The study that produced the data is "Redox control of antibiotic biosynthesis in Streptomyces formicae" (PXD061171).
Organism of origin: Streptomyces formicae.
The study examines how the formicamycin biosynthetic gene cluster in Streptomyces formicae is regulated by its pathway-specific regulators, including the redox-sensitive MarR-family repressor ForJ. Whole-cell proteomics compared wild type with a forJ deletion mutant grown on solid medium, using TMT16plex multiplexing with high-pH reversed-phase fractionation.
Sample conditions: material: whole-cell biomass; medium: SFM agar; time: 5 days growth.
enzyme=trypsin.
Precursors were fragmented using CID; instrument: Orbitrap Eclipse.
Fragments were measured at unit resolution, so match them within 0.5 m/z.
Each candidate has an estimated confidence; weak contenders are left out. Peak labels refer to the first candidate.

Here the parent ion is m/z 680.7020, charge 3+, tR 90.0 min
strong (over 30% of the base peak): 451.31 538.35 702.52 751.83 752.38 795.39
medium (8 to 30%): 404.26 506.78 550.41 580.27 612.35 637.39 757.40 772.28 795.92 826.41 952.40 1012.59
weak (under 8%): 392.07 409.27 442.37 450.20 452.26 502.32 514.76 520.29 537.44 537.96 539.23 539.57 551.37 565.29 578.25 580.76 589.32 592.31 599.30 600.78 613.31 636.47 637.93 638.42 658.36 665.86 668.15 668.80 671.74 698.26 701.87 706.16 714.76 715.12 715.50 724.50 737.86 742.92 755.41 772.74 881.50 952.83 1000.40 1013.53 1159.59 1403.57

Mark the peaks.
{"404.26": "b1", "442.37": "b6++", "451.31": "y1", "452.26": "y1 M+1", "506.78": "b7++", "514.76": "y6++", "520.29": "y2-H2O", "538.35": "y2", "539.23": "y2 M+1", "580.27": "b8++", "637.39": "y3", "637.93": "b9++", "671.74": "y10++", "702.52": "b10++", "751.83": "b11++", "755.41": "b4", "795.39": "b12++", "826.41": "b5", "881.50": "y5", "1012.59": "b7", "1013.53": "b7 M+1", "1159.59": "b8", "1403.57": "b10"}

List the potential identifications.
- [TMTpro]-VFFGAGEFDEVSK[TMTpro] (0.99)

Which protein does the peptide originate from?
Aspartate--tRNA ligase (aspS, A0A291QBJ1), residues 389 to 401.

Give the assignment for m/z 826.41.
m/z 826.41 corresponds to b5, i.e. the first 5 residues (VFFGA), charge 1+.